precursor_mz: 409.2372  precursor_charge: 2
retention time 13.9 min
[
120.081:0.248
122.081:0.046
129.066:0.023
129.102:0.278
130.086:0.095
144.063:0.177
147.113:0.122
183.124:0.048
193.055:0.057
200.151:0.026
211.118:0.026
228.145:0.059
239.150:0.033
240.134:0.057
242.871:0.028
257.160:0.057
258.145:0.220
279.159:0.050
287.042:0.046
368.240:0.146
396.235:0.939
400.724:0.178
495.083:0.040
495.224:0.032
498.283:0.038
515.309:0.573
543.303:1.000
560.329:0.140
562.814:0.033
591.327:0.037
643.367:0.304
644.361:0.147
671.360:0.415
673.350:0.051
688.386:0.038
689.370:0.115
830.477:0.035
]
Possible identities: {"RAPAFQK": "90%"}
Error: -0.9 ppm | Share of listed intensity explained: 80% | Backbone bonds with an ion: 4 of 6 | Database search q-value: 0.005 | Source protein: Ribosomal protein S13 (SS50377_13328, V6LQJ8) | Species: Spironucleus salmonicida
Ions assigned: imm(F) (120.081), y1-H2O (129.102), y1-NH3 (130.086), y1 (147.113), a2 (200.151), b2-NH3 (211.118), b2 (228.145), internal APA (240.134), y2-H2O (257.160), y2-NH3 (258.145), a4 (368.240), b4 (396.235), prec-NH3(2+) (400.724), a5 (515.309), b5 (543.303), a6 (643.367), b6 (671.360)

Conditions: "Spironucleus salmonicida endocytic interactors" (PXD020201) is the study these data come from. In terms of species, the sample is from Spironucleus salmonicida. Recorded for this sample: extract: native anti-HA co-immunoprecipitation eluate. Protein cleavage by trypsin. Instrument used: Orbitrap Fusion Lumos.